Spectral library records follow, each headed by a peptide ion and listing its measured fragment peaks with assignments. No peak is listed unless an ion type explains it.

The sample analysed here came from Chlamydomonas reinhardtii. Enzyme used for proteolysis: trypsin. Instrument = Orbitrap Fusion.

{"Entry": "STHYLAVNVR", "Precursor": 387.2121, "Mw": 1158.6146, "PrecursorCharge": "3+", "Mz": [175.119, 326.146, 136.076, 489.209, 110.071, 487.299, 602.294, 308.135, 558.337, 461.214, 673.329, 158.092, 274.187], "relInt": [1.00, 0.83, 0.81, 0.54, 0.54, 0.49, 0.47, 0.39, 0.39, 0.36, 0.34, 0.28, 0.28], "annotation": ["y1", "b3", "immonium Y", "b4", "immonium H", "y4", "b5", "b3-H2O", "y5", "a4", "b6", "y1-NH3", "y2"]}
Conf.: 99%

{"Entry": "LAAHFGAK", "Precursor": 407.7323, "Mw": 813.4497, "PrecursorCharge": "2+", "Mz": [86.097, 157.133, 422.239, 84.081, 129.102, 185.128, 147.113, 110.071, 120.081, 701.370, 351.190, 130.087, 630.334, 559.297, 209.103, 315.673, 356.170, 280.150, 275.172, 218.151, 201.123, 413.192], "relInt": [1.00, 0.28, 0.24, 0.23, 0.23, 0.16, 0.15, 0.12, 0.12, 0.12, 0.12, 0.11, 0.11, 0.09, 0.08, 0.08, 0.03, 0.03, 0.03, 0.03, 0.03, 0.03], "annotation": ["immonium L/I", "a2", "y4", "immonium K-NH3", "y1-H2O", "b2", "y1", "immonium H", "immonium F", "y7", "y7^2", "y1-NH3", "y6", "y5", "int AH", "y6^2", "int AHF", "y5^2", "y3", "y2", "y2-NH3", "int AHFG"]}
Conf.: 99%

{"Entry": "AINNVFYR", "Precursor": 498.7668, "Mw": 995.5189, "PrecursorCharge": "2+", "Mz": [812.406, 157.134, 485.250, 698.362, 120.081, 175.119, 338.183, 185.128, 584.317, 136.076], "relInt": [1.00, 0.72, 0.35, 0.17, 0.14, 0.13, 0.13, 0.11, 0.10, 0.08], "annotation": ["y6", "a2", "y3", "y5", "immonium F", "y1", "y2", "b2", "y4", "immonium Y"]}
Conf.: 99%